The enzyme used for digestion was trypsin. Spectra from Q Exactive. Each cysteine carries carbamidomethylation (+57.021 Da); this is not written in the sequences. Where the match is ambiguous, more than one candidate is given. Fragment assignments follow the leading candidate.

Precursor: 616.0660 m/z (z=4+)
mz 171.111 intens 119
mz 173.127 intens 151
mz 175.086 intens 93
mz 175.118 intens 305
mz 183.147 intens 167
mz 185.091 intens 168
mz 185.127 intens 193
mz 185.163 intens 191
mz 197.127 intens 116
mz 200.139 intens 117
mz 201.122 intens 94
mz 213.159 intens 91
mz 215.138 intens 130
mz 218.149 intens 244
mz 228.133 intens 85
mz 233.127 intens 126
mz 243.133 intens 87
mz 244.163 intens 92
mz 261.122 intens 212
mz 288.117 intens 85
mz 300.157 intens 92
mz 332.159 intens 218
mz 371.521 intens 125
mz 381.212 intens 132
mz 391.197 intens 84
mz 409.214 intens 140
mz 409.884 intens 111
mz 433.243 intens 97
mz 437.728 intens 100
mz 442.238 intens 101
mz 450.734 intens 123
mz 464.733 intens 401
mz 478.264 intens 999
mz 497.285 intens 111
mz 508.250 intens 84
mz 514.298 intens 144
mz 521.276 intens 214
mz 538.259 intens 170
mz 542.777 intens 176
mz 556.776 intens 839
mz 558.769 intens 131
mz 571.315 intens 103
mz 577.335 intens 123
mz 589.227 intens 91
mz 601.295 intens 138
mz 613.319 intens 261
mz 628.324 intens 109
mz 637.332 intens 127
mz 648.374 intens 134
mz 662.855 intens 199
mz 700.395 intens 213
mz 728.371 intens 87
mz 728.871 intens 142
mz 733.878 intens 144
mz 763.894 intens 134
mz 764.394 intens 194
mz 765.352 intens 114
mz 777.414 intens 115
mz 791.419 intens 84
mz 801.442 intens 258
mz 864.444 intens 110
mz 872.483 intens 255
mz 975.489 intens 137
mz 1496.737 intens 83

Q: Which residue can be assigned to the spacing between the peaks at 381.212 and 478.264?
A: Here the gap is 97.052, a match for proline (P) with its residue mass of 97.053.

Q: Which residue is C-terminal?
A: Lysine, written K.

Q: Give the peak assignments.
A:
- 218.149: y2+ +AK
- 381.212: y3+ +Y
- 478.264: y4+ +P
- 577.335: y5+ +V
- 648.374: y6+ +A
- 777.414: y7+ +E
- 864.444: y8+ +S
- 185.091: b2+ +PS
- 765.352: b7+
- 975.489: b9+ +PL
- 556.776: b10++ +H
- 371.521: b10+++
- 613.319: b11++ +I
- 409.214: b11+++
- 662.855: b12++ +V
- 442.238: b12+++
- 728.371: b13++ +M
- 763.894: b14++ +A
- 200.139: y2-H2O+
- 201.122: y2-NH3+
- 791.419: y15-H2O++
- 171.111: int. AV
- 185.163: int. IV-CO
- 197.127: int. VP
- 213.159: int. IV
- 233.127: int. PY-CO
- 261.122: int. PY
- 288.117: int. ASE
- 300.157: int. EAV
- 332.159: int. PYA
- 728.871: b13++ 13C
- 764.394: b14++ 13C

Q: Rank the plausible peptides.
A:
#1 PSPPDRDPLHIVMAASEAVPYAK, probability 99%